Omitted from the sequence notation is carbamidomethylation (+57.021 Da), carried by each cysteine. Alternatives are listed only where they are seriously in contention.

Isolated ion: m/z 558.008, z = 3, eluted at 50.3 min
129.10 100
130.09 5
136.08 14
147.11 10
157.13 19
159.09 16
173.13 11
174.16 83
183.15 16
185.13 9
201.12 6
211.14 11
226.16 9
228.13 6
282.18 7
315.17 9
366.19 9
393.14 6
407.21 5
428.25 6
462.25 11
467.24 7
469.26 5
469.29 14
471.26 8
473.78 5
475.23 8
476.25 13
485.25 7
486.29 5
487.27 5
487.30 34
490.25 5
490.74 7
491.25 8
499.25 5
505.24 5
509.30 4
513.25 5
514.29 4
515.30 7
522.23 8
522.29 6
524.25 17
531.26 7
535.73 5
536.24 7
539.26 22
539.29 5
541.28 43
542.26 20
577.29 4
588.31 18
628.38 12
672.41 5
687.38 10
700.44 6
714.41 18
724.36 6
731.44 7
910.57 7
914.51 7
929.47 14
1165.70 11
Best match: PLAPKPGTPLQVGVGLK
Estimated probability: 0.70
Observed mass: 1671.002 Da
Interpreted peaks: {"y1-H2O": 129.10, "y1-NH3": 130.09, "y1": 147.11, "a2": 183.15, "b2": 211.14, "b3": 282.18, "y7": 700.44, "y15++": 731.44, "y9": 910.57, "y12": 1165.70}

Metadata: Digestion was done with trypsin. What were the spectra measured on? Q Exactive HF.